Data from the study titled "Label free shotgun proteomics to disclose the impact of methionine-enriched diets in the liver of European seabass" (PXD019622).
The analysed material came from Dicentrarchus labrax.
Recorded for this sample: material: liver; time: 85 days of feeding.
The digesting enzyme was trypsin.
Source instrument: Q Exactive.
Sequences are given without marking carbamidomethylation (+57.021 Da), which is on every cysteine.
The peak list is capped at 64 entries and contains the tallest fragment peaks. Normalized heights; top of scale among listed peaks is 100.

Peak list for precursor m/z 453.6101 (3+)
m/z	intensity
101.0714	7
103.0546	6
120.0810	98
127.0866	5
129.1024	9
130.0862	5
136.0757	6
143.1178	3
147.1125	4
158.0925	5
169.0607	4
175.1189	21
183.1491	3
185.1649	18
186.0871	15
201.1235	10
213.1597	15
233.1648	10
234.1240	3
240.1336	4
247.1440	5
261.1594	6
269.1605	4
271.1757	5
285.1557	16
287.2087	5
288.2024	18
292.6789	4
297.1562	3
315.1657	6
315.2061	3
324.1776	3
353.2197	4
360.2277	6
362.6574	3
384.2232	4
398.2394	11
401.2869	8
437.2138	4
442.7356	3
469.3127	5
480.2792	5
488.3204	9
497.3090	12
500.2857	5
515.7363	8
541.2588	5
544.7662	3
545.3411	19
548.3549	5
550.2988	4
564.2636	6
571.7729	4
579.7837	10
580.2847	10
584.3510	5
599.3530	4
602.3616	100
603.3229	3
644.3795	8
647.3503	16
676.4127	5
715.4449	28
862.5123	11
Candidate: LVGQVFLGGSIIR (0.99)
Modifications: none
Molecular formula: C63H107N17O16
Calculated monoisotopic mass: 1357.8082 Da
Mass error: +0.2 ppm
Explained intensity: 74%
Bonds covered: 10 of 12
Source protein: Methanethiol oxidase (selenbp1, A0A8C4DN00)
Location: 361-373
Order taken from the database: L1-V2, G3-Q4
Peaks accounted for:
101.07  imm Q
120.08  imm F
158.09  y(1)-NH3
175.12  y(1)
185.16  a(2)
186.09  internal-GQ
201.12  internal-SI
213.16  b(2)
233.16  internal-FL-CO
247.14  internal-VF
261.16  internal-FL
271.18  y(2)-NH3
285.16  internal-VGQ
288.20  y(2)
292.68  y(6)-H2O^2+
315.17  internal-LGGS
360.23  internal-VFL
384.22  internal-VGQV
398.24  b(4)
401.29  y(3)
469.31  a(5)
480.28  b(5)-NH3
488.32  y(4)
497.31  b(5)
545.34  y(5)
584.35  y(6)-H2O
602.36  y(6)
644.38  b(6)
715.44  y(7)
862.51  y(8)